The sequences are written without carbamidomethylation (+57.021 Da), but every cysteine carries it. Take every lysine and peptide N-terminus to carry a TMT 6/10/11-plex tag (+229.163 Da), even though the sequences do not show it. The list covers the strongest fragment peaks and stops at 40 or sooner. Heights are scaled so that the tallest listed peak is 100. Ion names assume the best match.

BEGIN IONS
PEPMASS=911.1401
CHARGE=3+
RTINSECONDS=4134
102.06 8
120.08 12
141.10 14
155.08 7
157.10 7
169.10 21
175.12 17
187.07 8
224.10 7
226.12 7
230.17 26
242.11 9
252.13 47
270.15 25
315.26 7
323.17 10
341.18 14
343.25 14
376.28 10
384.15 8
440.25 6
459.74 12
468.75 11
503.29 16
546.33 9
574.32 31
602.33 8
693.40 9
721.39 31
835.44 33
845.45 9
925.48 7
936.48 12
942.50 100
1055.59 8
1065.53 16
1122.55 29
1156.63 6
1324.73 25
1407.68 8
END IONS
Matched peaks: 102.06: imm(E) | 120.08: imm(F) | 141.10: int PA-CO | 155.08: int PG | 157.10: int GV | 169.10: int PA | 175.12: y1 | 187.07: int EG | 224.10: int PGS-H2O | 230.17: cleaved tag | 242.11: int PGS | 252.13: y4++ | 270.15: int PAT | 315.26: a1 | 341.18: int PGSV | 343.25: b1 | 440.25: int PGSVV | 503.29: b2 | 546.33: a3 | 574.32: b3 | 602.33: y5 | 693.40: a4 | 721.39: b4 | 835.44: b5 | 845.45: y8 | 925.48: y9-NH3 | 936.48: b6 | 942.50: y9 | 1055.59: y10 | 1065.53: b7 | 1122.55: b8 | 1156.63: y11 | 1324.73: y13 | 1407.68: b11
Peptide: ICAFNTEGVGEPATIPGSVVAQER
Estimated probability: 99%
Lower-ranked matches: none found
Modifications: only the fixed ones
Elemental formula: C115[13C]4H192N31[15N]O39S
Calculated monoisotopic mass: 2730.3850 Da
Bonds covered: 16 of 23
Protein match: Titin (Ttn, A2ASS6)
Location: 26867-26890
Protein's organism: Mus musculus
Order taken from the database: V9-E11, P12-A13, G17-V19, A21-E23

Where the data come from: The sample was prepared from Mus musculus. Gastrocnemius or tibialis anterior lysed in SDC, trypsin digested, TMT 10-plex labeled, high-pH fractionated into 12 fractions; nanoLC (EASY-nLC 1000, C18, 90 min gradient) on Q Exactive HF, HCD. Conditions of this sample: material: skeletal muscle. The protease used was trypsin. Acquired on Q Exactive HF.